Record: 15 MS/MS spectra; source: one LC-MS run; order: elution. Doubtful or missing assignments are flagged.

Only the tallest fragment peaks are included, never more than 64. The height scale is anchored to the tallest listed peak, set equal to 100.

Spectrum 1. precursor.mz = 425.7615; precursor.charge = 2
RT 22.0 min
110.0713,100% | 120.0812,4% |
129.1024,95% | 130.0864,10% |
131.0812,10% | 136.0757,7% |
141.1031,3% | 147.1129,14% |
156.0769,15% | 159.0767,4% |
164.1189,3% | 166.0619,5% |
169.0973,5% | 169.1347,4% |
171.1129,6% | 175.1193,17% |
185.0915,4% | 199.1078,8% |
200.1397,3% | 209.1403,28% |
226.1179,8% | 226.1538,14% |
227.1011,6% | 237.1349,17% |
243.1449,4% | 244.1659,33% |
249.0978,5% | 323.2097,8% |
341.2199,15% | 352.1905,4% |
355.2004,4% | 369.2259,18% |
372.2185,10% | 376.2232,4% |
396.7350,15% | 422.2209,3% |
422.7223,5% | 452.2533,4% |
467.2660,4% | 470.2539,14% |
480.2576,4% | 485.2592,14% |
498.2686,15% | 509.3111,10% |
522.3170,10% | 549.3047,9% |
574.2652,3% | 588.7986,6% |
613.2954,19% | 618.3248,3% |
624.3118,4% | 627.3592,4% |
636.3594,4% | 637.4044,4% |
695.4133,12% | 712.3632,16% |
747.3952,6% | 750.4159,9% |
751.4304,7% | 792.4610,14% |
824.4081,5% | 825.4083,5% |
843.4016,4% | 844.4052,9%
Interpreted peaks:
147.1129 → y1 +K
244.1659 → y2 +P
341.2199 → y3 +P
509.3111 → y5 +PA
637.4044 → y6 +K
376.2232 → y7++ +N
129.1024 → y1-H2O
130.0864 → y1-NH3
226.1538 → y2-H2O
323.2097 → y3-H2O
Candidates:
1) VNKPAPPK, probability 0.90

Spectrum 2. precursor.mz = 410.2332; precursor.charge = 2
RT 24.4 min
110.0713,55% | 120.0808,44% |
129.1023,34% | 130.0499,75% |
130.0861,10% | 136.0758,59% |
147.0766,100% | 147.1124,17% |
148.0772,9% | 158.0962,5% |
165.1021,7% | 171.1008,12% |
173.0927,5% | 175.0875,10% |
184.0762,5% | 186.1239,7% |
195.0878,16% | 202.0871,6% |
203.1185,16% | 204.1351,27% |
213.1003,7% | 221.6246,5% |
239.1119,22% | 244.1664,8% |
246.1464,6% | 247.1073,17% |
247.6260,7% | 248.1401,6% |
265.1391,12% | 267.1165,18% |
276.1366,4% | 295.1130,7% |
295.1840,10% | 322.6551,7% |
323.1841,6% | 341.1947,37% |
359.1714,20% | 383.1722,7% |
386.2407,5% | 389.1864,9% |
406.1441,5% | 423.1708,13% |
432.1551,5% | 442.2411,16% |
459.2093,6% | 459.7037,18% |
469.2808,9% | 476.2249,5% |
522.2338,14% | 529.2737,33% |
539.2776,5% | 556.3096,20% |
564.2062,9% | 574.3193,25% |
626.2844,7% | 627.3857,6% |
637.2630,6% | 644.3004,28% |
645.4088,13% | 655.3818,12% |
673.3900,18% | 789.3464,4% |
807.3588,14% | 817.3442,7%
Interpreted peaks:
147.0766 → y1 +Q
246.1464 → y2 +V
186.1239 → b2 +KG
386.2407 → b4 +SI
574.3193 → b6 +TS
673.3900 → b7 +V
130.0499 → y1-NH3
469.2808 → b5-H2O
556.3096 → b6-H2O
655.3818 → b7-H2O
Candidates:
1) KGSITSVQ, probability 0.95

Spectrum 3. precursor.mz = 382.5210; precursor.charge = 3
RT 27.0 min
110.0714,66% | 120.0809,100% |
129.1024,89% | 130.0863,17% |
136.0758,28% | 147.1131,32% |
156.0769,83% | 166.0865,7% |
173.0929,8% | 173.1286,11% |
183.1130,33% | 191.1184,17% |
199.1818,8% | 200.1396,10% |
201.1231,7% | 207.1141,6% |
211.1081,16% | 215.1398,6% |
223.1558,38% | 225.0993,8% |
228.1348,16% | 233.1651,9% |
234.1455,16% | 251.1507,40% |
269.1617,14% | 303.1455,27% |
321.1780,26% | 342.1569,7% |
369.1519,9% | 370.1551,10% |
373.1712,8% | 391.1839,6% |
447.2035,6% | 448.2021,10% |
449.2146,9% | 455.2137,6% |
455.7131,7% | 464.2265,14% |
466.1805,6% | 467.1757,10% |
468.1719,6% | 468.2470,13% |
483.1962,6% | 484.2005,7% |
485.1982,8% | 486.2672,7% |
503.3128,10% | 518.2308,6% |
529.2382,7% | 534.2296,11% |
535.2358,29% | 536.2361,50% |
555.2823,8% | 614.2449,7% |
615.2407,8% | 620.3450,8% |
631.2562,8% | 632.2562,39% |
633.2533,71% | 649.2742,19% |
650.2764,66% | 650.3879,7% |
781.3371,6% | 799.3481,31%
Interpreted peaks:
147.1131 → y1 +K
234.1455 → y2 +S
321.1780 → y3 +S
468.2470 → y4 +F
555.2823 → y5 +S
799.3481 → y7 +DE
464.2265 → y8++ +K
129.1024 → y1-H2O
130.0863 → y1-NH3
781.3371 → y7-H2O
455.7131 → y8-NH3++
191.1184 → a2
373.1712 → internal KDE
120.0809 → F immonium
Candidates:
1) AFKDESFSSK, probability 0.99

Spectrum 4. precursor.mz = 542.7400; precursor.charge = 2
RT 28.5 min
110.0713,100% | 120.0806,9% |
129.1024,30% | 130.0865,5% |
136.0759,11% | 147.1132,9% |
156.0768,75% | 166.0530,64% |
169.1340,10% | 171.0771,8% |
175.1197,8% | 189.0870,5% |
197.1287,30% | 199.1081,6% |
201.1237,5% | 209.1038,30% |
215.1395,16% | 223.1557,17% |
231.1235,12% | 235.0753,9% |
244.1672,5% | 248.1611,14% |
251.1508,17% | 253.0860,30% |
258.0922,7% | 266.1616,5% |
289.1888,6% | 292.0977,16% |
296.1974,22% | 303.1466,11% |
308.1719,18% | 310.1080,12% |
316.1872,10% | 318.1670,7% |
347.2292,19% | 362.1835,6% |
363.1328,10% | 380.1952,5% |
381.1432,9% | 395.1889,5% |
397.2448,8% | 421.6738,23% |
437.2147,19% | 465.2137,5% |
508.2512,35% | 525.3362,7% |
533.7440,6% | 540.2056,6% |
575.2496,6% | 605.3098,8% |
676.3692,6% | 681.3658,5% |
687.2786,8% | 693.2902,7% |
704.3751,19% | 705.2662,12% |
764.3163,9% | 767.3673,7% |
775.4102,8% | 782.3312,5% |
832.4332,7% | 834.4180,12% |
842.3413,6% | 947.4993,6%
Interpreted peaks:
156.0768 → y1 +H
303.1466 → y2 +F
842.3413 → y7
421.6738 → y7++
380.1952 → b3 +ELH
782.3312 → b7
687.2786 → y6-H2O
362.1835 → b3-H2O
693.2902 → b6-H2O
764.3163 → b7-H2O
215.1395 → a2
110.0713 → H immonium
120.0806 → F immonium
Candidates:
1) ELHDDTAFH, probability 0.95

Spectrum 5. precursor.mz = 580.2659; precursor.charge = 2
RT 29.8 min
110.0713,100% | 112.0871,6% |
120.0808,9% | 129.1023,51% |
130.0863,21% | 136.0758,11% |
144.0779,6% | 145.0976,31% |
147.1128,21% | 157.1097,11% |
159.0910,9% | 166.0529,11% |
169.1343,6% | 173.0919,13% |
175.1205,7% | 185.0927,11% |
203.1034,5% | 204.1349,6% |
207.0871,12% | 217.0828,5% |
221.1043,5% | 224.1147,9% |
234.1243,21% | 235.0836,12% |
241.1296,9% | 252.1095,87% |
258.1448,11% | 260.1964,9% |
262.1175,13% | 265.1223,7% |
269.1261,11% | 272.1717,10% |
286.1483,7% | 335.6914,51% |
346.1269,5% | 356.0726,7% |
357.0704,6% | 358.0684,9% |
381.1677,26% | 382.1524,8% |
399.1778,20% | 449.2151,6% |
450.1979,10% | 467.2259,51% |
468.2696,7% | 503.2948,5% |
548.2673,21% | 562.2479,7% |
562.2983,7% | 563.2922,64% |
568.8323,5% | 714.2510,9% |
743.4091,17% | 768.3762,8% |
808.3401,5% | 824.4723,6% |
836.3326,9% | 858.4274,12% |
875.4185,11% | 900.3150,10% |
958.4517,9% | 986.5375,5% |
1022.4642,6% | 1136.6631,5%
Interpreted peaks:
147.1128 → y1 +K
260.1964 → y2 +I
503.2948 → y4 +GW
875.4185 → y7 +QED
1022.4642 → y8 +M[+15.9949]
714.2510 → b6
900.3150 → b7 +W
129.1023 → y1-H2O
130.0863 → y1-NH3
221.1043 → b2-CH4SO
836.3326 → b7-CH4SO
548.2673 → precursor-CH4SO++
110.0713 → H immonium
159.0910 → W immonium
Candidates:
1) HM[+15.9949]QEDGWIK, probability 0.85

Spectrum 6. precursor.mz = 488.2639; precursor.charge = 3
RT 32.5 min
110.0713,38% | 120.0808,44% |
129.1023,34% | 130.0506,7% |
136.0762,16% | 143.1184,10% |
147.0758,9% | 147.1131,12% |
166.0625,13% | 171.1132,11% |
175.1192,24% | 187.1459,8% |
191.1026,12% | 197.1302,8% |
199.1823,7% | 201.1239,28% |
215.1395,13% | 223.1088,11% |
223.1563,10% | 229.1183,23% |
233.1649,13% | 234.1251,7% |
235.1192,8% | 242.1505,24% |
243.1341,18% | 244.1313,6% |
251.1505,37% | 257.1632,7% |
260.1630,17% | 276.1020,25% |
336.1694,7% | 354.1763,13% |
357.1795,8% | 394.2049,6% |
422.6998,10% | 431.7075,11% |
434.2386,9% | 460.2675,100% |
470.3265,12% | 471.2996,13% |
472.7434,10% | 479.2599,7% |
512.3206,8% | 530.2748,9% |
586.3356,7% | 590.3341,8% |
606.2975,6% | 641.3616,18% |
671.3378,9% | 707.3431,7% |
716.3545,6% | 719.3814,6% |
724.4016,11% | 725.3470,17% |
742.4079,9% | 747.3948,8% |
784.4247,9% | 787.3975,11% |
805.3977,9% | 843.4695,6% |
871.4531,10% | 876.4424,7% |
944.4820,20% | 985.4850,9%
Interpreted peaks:
175.1192 → y1 +R
434.2386 → y4 +TAS
590.3341 → y6 +GV
719.3814 → y7 +E
944.4820 → y9 +PQ
472.7434 → y9++
233.1649 → a2
120.0808 → F immonium
Candidates:
1) FLEKPQEGVTASR at M+1, probability 0.70

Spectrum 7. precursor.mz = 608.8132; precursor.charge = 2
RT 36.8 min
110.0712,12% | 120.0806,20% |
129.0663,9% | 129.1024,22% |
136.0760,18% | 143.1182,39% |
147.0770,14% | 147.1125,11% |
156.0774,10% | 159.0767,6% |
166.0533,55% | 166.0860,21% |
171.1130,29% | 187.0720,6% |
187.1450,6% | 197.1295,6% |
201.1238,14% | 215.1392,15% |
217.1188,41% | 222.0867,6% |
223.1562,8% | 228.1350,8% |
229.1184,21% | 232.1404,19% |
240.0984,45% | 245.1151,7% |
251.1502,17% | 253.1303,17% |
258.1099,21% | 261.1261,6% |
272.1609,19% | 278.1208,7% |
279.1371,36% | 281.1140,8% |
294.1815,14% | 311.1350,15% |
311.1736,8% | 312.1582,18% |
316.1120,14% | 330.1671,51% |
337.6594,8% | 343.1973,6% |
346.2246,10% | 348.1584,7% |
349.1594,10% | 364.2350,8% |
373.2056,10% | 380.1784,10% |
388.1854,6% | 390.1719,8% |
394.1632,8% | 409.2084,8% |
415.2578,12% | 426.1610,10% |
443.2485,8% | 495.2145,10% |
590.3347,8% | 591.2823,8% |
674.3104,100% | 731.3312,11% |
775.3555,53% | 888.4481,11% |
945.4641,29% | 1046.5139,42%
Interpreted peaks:
232.1404 → y2 +GR
674.3104 → y6
337.6594 → y6++
775.3555 → y7 +T
388.1854 → y7++
888.4481 → y8 +L
945.4641 → y9 +G
1046.5139 → y10 +T
171.1130 → b2 +AV
272.1609 → b3 +T
311.1736 → b4-H2O
143.1182 → a2
373.2056 → internal TGLT
Candidates:
1) AVTGLTPTEDGR, probability 0.99

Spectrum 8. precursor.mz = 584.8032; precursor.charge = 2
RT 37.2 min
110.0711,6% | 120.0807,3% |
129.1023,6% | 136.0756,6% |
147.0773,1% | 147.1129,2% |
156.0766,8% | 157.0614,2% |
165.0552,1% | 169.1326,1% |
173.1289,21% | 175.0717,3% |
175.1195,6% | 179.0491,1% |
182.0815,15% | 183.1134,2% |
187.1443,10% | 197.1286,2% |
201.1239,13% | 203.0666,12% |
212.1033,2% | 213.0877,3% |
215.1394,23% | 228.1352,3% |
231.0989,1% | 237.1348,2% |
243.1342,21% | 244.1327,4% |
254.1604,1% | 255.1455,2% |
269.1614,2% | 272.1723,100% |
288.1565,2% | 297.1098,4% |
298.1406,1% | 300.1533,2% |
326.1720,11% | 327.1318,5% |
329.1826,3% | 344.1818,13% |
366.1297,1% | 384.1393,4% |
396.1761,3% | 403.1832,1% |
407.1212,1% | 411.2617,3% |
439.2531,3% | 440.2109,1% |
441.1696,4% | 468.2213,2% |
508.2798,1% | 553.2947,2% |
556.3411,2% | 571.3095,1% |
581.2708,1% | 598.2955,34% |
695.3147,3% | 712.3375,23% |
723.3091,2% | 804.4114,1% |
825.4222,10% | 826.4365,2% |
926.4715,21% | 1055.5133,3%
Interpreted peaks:
175.1195 → y1 +R
272.1723 → y2 +P
598.2955 → y5 +PND
712.3375 → y6 +N
825.4222 → y7 +L
926.4715 → y8 +T
1055.5133 → y9 +E
243.1342 → b2 +LE
344.1818 → b3 +T
571.3095 → b5 +LN
254.1604 → y2-H2O
255.1455 → y2-NH3
581.2708 → y5-NH3
695.3147 → y6-NH3
326.1720 → b3-H2O
439.2531 → b4-H2O
553.2947 → b5-H2O
215.1394 → a2
212.1033 → internal NP
213.0877 → internal DP
228.1352 → internal LN
231.0989 → internal ET
327.1318 → internal PND
329.1826 → internal TLN
Candidates:
1) LETLNPNDPR, probability 0.99

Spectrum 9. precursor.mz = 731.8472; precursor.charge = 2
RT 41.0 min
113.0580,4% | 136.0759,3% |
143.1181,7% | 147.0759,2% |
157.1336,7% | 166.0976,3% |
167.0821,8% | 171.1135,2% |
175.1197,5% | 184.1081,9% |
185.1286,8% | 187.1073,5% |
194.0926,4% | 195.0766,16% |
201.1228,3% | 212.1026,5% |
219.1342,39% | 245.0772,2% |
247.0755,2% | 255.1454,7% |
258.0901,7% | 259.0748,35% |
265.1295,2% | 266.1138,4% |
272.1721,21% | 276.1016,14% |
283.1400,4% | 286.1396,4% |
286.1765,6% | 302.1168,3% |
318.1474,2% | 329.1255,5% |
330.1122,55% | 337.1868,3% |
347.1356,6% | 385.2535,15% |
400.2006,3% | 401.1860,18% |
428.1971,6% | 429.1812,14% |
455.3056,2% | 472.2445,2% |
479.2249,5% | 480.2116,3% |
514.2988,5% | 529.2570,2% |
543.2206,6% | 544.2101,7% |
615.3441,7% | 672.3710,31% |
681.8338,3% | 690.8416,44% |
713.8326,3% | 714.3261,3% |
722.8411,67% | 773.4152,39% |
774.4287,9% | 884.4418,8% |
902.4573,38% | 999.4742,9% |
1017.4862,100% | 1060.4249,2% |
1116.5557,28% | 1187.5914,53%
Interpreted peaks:
175.1197 → y1 +R
272.1721 → y2 +P
385.2535 → y3 +L
514.2988 → y4 +E
615.3441 → y5 +T
672.3710 → y6 +G
773.4152 → y7 +T
902.4573 → y8 +E
1017.4862 → y9 +D
1116.5557 → y10 +V
1187.5914 → y11 +A
276.1016 → b2 +QM[+15.9949]
347.1356 → b3 +A
255.1454 → y2-NH3
884.4418 → y8-H2O
999.4742 → y9-H2O
212.1026 → b2-CH4SO
258.0901 → b2-H2O
259.0748 → b2-NH3
283.1400 → b3-CH4SO
329.1255 → b3-H2O
330.1122 → b3-NH3
428.1971 → b4-H2O
429.1812 → b4-NH3
543.2206 → b5-H2O
544.2101 → b5-NH3
1060.4249 → b10-H2O
722.8411 → precursor-H2O++
143.1181 → internal AV-CO
171.1135 → internal AV
245.0772 → internal DE
286.1396 → internal AVD
318.1474 → internal M[+15.9949]AV
Candidates:
1) QM[+15.9949]AVDETGTELPR, probability 0.99

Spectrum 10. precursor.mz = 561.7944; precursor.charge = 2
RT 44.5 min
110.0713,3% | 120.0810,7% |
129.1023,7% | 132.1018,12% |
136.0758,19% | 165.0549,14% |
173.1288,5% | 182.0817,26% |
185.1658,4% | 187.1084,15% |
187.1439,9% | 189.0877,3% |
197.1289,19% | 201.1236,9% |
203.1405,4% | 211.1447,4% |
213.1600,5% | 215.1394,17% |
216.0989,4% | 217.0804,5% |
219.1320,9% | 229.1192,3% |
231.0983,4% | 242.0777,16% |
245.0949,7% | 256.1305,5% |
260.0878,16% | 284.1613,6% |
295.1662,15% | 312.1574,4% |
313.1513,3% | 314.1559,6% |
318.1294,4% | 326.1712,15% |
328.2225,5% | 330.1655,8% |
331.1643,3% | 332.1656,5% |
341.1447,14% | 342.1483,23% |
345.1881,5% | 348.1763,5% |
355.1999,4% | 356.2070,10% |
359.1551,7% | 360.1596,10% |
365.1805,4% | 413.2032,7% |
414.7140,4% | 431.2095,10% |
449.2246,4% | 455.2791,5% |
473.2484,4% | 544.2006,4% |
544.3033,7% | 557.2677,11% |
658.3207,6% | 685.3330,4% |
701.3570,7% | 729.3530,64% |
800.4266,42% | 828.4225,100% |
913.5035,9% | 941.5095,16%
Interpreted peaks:
182.0817 → y1 +Y
295.1662 → y2 +I
189.0877 → b2 +TS
345.1881 → b3 +R
557.2677 → b5 +PD
658.3207 → b6 +T
729.3530 → b7 +A
365.1805 → b7++
828.4225 → b8 +V
414.7140 → b8++
941.5095 → b9 +I
701.3570 → a7
800.4266 → a8
136.0758 → Y immonium
Candidates:
1) TSRPDTAVIY, probability 0.99

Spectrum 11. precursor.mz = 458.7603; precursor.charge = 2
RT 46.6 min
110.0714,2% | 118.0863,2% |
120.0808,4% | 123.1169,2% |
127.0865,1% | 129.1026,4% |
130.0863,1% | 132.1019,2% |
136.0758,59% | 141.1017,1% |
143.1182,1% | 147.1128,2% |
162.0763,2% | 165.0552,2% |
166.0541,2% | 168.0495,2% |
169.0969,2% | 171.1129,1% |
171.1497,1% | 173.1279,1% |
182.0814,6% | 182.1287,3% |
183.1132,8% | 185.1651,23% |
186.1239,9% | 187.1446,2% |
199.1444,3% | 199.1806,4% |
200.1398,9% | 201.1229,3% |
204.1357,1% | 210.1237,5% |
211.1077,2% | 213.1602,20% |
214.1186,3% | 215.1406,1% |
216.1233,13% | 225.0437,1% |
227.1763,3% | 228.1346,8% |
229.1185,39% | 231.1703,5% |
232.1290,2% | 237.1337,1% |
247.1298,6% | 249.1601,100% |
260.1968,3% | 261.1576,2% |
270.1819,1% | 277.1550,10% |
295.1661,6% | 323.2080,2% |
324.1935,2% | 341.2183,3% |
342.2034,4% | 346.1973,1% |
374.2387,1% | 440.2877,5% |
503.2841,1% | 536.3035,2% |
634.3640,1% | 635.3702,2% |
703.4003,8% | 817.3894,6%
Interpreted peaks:
147.1128 → y1 +K
204.1357 → y2 +G
261.1576 → y3 +G
374.2387 → y4 +L
503.2841 → y5 +E
703.4003 → y7 +SL
214.1186 → b2 +NV
129.1026 → y1-H2O
130.0863 → y1-NH3
186.1239 → a2
Candidates:
1) NVSLELGGK, probability 0.85

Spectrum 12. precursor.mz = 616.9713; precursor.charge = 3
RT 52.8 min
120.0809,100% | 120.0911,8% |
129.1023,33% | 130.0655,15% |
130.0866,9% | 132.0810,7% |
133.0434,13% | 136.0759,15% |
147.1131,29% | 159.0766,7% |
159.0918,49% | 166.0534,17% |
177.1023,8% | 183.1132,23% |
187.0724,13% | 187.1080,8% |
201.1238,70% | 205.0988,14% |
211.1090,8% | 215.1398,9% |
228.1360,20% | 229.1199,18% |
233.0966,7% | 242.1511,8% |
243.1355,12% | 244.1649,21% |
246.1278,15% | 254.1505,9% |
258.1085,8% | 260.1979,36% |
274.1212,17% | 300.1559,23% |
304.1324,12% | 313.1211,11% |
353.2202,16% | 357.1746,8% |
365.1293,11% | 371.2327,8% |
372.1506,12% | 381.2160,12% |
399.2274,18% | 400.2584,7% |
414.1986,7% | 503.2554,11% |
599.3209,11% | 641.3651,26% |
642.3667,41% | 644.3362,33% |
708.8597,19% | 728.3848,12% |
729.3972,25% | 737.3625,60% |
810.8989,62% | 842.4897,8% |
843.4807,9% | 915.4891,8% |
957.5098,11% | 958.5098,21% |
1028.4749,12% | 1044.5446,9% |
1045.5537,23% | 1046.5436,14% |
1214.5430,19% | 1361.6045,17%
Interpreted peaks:
147.1131 → y1 +K
260.1979 → y2 +L
915.4891 → y8
644.3362 → y11++ +SER
708.8597 → y12++ +E
737.3625 → y13++ +G
810.8989 → y14++ +F
229.1199 → b2 +EV
129.1023 → y1-H2O
130.0866 → y1-NH3
211.1090 → b2-H2O
201.1238 → a2
120.0809 → F immonium
Candidates:
1) EVFGESERPVNTEDLK, probability 0.90

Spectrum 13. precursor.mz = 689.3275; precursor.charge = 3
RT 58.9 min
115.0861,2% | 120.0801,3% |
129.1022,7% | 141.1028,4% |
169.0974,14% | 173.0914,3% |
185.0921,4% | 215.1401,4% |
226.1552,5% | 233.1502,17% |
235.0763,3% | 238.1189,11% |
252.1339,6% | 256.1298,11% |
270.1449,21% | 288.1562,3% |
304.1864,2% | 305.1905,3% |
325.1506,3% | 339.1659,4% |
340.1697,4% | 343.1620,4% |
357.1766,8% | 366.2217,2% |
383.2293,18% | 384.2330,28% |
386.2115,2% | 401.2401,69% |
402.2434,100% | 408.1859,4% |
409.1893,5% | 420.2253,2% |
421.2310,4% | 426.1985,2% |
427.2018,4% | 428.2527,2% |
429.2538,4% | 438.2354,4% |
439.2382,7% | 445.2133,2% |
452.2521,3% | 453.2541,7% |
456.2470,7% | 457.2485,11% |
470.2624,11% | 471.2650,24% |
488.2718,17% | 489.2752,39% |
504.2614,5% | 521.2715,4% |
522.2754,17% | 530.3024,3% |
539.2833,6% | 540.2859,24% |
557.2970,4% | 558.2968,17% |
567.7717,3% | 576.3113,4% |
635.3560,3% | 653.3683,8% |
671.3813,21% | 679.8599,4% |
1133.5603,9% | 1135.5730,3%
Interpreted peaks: nothing assigned
Candidates: unidentified

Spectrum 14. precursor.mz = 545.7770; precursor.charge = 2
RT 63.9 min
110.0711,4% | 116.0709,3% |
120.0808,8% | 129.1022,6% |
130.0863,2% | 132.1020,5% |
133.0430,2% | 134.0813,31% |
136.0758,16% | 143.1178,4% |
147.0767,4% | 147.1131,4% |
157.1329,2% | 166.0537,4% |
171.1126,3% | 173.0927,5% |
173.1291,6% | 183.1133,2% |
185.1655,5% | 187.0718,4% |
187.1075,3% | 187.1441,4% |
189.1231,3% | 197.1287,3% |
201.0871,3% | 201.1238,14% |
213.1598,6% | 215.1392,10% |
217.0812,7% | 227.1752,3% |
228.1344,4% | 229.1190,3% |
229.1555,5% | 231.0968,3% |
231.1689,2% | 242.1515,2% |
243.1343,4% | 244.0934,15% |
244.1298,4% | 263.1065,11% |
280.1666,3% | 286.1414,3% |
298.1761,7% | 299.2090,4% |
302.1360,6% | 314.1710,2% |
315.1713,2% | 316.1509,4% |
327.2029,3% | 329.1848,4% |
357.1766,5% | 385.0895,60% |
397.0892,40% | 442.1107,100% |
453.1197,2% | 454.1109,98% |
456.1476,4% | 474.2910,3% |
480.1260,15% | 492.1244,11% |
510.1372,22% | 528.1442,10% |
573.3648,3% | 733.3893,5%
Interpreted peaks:
147.1131 → y1 +K
474.2910 → y4 +DVL
573.3648 → y5 +V
733.3893 → y6 +C[+57.0215]
129.1022 → y1-H2O
130.0863 → y1-NH3
231.0968 → a2
133.0430 → C(cam) immonium
Candidates:
1) EEVC[+57.0215]VDVLK, probability 0.60

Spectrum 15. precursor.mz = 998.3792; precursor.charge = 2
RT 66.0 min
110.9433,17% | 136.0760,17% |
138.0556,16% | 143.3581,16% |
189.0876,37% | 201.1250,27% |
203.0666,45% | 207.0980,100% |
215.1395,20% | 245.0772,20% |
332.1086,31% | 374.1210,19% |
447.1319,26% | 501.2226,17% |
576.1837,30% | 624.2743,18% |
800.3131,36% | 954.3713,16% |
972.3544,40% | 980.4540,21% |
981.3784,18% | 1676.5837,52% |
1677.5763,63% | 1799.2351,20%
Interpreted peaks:
207.0980 → y2 +TS
203.0666 → b2 +SD
332.1086 → b3 +E
447.1319 → b4 +D
576.1837 → b5 +E
1676.5837 → b14
189.0876 → y2-H2O
215.1395 → internal IT
245.0772 → internal DE
374.1210 → internal EDE
136.0760 → Y immonium
1677.5763 → b14 13C
Candidates:
1) SDEDEEGDYKDYDDITS, probability 0.90

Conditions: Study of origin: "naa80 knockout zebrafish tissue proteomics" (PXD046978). The material is from Danio rerio. Recorded for this sample: material: gut; genotype: wild type. The digesting enzyme was trypsin. Spectra were acquired by HCD fragmentation; the instrument was Orbitrap Exploris 480.